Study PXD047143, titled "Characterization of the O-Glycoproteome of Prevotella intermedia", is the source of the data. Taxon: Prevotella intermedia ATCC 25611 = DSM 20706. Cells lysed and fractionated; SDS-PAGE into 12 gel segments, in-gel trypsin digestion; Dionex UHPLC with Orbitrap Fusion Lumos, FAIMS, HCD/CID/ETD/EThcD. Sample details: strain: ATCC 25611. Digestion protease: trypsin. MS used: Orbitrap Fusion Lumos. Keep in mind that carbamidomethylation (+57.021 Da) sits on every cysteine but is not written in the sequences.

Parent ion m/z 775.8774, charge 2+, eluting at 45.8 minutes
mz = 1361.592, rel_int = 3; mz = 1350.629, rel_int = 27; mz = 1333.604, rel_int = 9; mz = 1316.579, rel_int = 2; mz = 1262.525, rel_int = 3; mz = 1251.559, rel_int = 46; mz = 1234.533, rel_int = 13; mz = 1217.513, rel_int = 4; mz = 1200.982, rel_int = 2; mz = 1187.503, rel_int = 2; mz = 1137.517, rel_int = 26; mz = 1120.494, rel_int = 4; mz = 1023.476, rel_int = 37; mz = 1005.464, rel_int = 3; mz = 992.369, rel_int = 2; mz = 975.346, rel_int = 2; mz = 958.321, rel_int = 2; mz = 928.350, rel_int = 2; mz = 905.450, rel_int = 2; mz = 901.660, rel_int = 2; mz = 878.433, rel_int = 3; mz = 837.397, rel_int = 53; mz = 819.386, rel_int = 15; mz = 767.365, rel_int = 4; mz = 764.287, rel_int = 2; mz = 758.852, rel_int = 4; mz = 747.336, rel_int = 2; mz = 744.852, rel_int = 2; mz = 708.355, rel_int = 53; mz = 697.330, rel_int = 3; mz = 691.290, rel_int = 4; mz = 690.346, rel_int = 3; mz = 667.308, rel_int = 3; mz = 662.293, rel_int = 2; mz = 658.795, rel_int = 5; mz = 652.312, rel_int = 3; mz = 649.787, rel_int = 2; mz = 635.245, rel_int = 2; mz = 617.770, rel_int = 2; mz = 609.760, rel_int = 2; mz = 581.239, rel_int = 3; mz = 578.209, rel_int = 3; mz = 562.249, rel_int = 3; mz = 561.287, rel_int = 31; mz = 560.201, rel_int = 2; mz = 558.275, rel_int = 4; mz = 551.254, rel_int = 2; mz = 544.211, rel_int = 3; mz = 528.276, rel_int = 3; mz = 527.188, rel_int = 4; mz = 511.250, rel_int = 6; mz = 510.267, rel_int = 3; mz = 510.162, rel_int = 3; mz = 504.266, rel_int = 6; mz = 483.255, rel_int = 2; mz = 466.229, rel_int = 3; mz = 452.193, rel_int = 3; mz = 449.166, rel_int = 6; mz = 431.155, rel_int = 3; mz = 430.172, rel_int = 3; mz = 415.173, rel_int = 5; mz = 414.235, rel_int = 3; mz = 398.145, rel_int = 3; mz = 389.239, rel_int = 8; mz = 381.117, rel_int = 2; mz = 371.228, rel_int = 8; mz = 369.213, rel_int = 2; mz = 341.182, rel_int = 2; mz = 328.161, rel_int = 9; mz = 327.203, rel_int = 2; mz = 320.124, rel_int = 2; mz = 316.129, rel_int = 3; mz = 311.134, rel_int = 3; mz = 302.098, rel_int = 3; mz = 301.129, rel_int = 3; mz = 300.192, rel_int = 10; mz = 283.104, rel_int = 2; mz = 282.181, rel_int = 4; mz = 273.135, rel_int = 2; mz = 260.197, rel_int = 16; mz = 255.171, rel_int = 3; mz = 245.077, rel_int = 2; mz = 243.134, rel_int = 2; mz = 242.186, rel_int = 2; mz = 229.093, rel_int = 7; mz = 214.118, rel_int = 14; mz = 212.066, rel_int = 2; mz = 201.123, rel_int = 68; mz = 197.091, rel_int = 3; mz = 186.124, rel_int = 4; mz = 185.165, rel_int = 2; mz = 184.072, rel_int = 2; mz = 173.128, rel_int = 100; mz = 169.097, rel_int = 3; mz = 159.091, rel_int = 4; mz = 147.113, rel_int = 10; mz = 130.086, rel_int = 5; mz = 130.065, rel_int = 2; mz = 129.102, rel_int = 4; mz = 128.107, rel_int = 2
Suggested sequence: SIVNNWEFGDELK (confidence 99%)
Elemental formula: C70H103N17O23; Monoisotopic mass: 1549.7413 Da; Bond coverage: 11 of 12; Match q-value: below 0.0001; Order not shown by the fragments: S1-I2
Peak identities:
a2	173.13
b2	201.12
y6	708.36
y7	837.40
y10	1251.56
y8	1023.48
y5	561.29
y11	1350.63
y9	1137.52
y2	260.20
y7-H2O	819.39
int VN	214.12
y10-NH3	1234.53
b3	300.19
y1	147.11
int VNN	328.16
y11-NH3	1333.60
y3-H2O	371.23
y3	389.24
int NN	229.09
y4	504.27
int EFGD	449.17
b5-NH3	511.25
y1-NH3	130.09
int NNW	415.17
y1-H2O	129.10
imm(W)	159.09
y9-NH3	1120.49
int VN-CO	186.12
precursor-NH3²⁺	767.37
b3-H2O	282.18
int NW	301.13
int NNWE	544.21
b6-NH3	697.33
int WE	316.13
b4	414.24
int NWE	430.17
y11-NH3²⁺	667.31
b5-H2O	510.27
b5	528.28
int GDE	302.10
y6-H2O	690.35
y8-H2O	1005.46
int NW-CO	273.14
int DE	245.08
int IVN	327.20
int EL	243.13
int FGD	320.12
y10-NH3²⁺	617.77
y2-H2O	242.19